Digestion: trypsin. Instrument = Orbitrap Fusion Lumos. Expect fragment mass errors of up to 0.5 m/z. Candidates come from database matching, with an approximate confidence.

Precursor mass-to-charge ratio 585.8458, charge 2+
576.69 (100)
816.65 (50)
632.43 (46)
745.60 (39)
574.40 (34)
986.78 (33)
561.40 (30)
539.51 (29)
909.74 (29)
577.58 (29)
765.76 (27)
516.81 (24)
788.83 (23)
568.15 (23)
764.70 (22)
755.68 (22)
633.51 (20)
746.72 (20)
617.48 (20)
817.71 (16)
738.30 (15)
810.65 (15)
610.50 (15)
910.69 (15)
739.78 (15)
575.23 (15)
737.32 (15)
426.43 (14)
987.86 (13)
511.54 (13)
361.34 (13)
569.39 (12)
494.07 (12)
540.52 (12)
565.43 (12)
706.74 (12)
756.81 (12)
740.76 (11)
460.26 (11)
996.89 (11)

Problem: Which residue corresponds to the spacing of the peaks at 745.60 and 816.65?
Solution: Here the gap is 71.05, a match for alanine (A) with its residue mass of 71.04.

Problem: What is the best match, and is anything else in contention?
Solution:
- AIGLALAEAVSR (0.99)

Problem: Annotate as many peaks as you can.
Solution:
  576.69 precursor-H2O 2+
  816.65 y(8)
  632.43 y(6)
  745.60 y(7)
  986.78 y(10)
  561.40 y(5)
  539.51 b(6)
  909.74 b(10)
  633.51 y(6) isotope
  746.72 y(7) isotope
  817.71 y(8) isotope
  810.65 b(9)
  610.50 b(7)
  910.69 b(10) isotope
  426.43 b(5)
  987.86 y(10) isotope
  511.54 a(6)
  361.34 y(3)
  494.07 y(10) 2+
  540.52 b(6) isotope

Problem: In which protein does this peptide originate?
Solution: NADP-dependent oxidoreductase domain-containing protein (SELMODRAFT_105734, D8S0I0), residues 76 to 87 (shared; other genes: 1).

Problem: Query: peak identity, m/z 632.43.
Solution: The signal at m/z 632.43 is annotated y(6): the last 6 residues (AEAVSR), charge 1+.

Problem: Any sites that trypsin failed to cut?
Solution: No site was missed.